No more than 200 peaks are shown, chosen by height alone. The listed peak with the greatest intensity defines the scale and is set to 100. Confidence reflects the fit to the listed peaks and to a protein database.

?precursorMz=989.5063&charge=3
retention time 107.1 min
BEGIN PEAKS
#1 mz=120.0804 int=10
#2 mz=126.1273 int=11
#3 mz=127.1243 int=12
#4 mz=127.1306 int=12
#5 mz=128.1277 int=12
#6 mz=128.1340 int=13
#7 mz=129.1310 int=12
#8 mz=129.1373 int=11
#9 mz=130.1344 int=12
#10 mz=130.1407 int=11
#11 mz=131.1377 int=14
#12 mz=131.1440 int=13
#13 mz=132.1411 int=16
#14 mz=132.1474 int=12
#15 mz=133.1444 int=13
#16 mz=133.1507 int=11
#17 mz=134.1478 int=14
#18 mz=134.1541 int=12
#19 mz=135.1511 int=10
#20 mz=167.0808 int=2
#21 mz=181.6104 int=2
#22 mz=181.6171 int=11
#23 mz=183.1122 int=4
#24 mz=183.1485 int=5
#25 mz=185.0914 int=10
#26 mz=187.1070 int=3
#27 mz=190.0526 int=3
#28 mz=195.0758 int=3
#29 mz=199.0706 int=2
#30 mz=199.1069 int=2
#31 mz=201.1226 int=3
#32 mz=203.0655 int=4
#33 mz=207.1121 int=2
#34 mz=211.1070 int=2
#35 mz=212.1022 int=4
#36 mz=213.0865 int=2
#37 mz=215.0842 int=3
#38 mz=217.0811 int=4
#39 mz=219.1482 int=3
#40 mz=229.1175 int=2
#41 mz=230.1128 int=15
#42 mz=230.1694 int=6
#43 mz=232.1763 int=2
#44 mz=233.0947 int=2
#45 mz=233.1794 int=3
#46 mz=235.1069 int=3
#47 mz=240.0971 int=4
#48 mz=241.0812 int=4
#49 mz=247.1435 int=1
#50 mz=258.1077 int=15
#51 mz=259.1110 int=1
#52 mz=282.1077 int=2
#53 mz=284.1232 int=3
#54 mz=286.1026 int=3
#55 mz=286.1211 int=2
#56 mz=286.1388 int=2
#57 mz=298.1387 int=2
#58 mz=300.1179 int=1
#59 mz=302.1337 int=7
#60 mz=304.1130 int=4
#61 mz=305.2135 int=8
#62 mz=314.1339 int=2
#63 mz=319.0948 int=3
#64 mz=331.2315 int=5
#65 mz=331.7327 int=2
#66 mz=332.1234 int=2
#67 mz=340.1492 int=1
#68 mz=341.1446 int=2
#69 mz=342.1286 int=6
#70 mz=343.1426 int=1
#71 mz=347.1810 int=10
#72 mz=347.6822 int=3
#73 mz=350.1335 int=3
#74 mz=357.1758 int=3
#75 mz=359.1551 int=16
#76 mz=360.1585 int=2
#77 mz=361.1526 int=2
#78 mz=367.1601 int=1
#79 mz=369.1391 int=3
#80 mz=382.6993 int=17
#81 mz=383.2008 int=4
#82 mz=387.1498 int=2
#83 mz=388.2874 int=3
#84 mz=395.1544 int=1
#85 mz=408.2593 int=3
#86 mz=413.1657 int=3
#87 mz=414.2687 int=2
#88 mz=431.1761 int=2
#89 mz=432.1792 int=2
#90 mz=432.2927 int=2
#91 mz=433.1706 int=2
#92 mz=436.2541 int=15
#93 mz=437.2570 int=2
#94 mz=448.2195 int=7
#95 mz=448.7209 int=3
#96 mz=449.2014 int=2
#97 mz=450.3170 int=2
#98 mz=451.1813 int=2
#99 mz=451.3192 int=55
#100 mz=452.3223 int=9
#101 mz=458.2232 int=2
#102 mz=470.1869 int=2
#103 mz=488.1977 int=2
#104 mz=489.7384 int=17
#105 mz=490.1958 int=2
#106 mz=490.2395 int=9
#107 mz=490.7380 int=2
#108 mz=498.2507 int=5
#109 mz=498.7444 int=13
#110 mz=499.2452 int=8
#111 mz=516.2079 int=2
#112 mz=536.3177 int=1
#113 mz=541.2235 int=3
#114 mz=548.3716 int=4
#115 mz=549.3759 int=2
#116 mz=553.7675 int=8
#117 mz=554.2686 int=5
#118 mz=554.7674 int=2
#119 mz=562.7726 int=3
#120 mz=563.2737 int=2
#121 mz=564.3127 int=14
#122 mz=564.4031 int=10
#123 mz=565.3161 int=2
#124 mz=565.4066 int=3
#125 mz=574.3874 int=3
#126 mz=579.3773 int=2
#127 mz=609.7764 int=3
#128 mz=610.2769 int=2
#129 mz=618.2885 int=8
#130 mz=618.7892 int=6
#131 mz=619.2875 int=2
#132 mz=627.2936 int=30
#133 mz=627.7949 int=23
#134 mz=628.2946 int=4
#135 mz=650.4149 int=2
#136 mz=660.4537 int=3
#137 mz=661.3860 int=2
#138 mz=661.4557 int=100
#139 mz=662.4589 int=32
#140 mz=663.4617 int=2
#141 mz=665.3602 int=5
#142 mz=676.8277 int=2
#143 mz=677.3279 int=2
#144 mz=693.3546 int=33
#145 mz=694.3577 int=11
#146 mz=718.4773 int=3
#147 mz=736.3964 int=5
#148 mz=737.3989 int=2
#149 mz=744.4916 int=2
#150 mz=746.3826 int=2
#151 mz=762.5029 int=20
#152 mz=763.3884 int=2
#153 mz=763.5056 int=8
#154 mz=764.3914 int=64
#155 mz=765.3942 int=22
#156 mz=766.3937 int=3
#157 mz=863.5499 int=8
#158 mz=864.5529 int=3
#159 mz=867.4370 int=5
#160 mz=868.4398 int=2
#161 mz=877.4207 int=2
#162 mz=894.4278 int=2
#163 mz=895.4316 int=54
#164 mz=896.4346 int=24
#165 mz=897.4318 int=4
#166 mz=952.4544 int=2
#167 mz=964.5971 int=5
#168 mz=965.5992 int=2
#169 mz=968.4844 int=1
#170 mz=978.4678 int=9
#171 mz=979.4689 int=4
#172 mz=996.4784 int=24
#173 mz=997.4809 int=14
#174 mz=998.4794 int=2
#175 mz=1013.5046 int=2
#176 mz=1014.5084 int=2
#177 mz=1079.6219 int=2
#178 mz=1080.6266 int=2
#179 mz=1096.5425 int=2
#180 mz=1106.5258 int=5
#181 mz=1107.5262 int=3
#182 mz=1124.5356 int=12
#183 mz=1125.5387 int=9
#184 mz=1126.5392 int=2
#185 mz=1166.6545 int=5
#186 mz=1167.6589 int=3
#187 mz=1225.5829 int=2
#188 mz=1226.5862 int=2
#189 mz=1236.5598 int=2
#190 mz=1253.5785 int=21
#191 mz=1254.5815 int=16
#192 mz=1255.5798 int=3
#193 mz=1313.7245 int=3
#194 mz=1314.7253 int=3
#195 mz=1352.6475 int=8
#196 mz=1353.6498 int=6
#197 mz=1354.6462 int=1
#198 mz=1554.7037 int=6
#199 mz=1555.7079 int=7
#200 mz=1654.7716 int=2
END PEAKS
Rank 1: [TMTpro]-MQEAMTQEVSDVFSDTTTPIK[TMTpro], 99%
Chemical formula: C115[13C]14H210N26[15N]4O44S2
Mass error: +2.1 ppm
Explained intensity: 76%
Backbone bonds with an ion: 19 of 20
Protein match: Vinculin (VCL, P18206)
Position in protein: 587-607
Species: Homo sapiens
Observed mass: 2965.497 Da
Marked peaks: 451.3192 y1, 564.4031 y2, 661.4557 y3, 331.2315 y3++, 762.5029 y4, 863.5499 y5, 964.5971 y6, 1079.6219 y7, 1166.6545 y8, 1313.7245 y9, 436.2541 b1, 564.3127 b2, 693.3546 b3, 764.3914 b4, 895.4316 b5, 996.4784 b6, 1124.5356 b7, 1253.5785 b8, 1352.6475 b9, 1554.7037 b11, 744.4916 y4-H2O, 746.3826 b4-H2O, 877.4207 b5-H2O, 978.4678 b6-H2O, 1106.5258 b7-H2O, 1236.5598 b8-NH3, 408.2593 a1, 536.3177 a2, 665.3602 a3, 736.3964 a4, 867.4370 a5, 968.4844 a6, 1096.5425 a7, 1225.5829 a8, 187.1070 int. VS, 199.0706 int. DT-H2O, 199.1069 int. TP, 201.1226 int. EV-CO, 203.0655 int. SD, 207.1121 int. FS-CO, 211.1070 int. EV-H2O, 212.1022 int. TQ-H2O, 215.0842 int. MT-H2O, 217.0811 int. DT, 219.1482 int. VF-CO, 229.1175 int. EV, 230.1128 int. TQ, 233.0947 int. MT, 235.1069 int. FS, 240.0971 int. QE-H2O, 247.1435 int. VF, 258.1077 int. QE, 284.1232 int. VSD-H2O, 286.1026 int. SDT-H2O, 302.1337 int. VSD, 304.1130 int. SDT, 332.1234 int. FSD-H2O, 341.1446 int. TQE-H2O, 343.1426 int. MTQ-H2O, 350.1335 int. FSD, 357.1758 int. QEV, 359.1551 int. TQE, 361.1526 int. MTQ, 431.1761 int. EVSD, 433.1706 int. EAMT, 449.2014 int. SDVF, 451.1813 int. FSDT, 458.2232 int. TQEV, 490.1958 int. MTQE, 120.0804 immonium F, 305.2135 whole tag, 126.1273 tag reporter, 127.1243 tag reporter, 127.1306 tag reporter, 128.1277 tag reporter, 128.1340 tag reporter, 129.1310 tag reporter, 129.1373 tag reporter, 130.1344 tag reporter, 130.1407 tag reporter, 131.1377 tag reporter, 131.1440 tag reporter, 132.1411 tag reporter, 132.1474 tag reporter, 133.1444 tag reporter, 133.1507 tag reporter, 134.1478 tag reporter, 134.1541 tag reporter, 135.1511 tag reporter, 259.1110 int. QE 13C, 331.7327 y3++ 13C, 360.1585 int. TQE 13C, 437.2570 b1 13C, 452.3223 y1 13C, 565.3161 b2 13C, 565.4066 y2 13C, 662.4589 y3 13C, 663.4617 y3 13C2, 694.3577 b3 13C, 737.3989 a4 13C, 763.5056 y4 13C, 765.3942 b4 13C, 766.3937 b4 13C2, 864.5529 y5 13C, 868.4398 a5 13C, 896.4346 b5 13C, 897.4318 b5 13C2, 965.5992 y6 13C, 979.4689 b6-H2O 13C, 997.4809 b6 13C, 998.4794 b6 13C2, 1080.6266 y7 13C, 1107.5262 b7-H2O 13C, 1125.5387 b7 13C, 1126.5392 b7 13C2, 1167.6589 y8 13C, 1226.5862 a8 13C, 1254.5815 b8 13C, 1255.5798 b8 13C2, 1314.7253 y9 13C, 1353.6498 b9 13C, 1354.6462 b9 13C2, 1555.7079 b11 13C

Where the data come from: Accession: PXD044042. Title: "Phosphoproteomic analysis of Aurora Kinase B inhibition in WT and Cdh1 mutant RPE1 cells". Origin (species): Homo sapiens. Recorded for this sample: strain: RPE1; material: cells; tmt mix: wild type and Cdh1 mutant, barasertib and untreated. The enzyme used for digestion was trypsin. Mass spectrometer: Orbitrap Eclipse. Fragmentation method: HCD.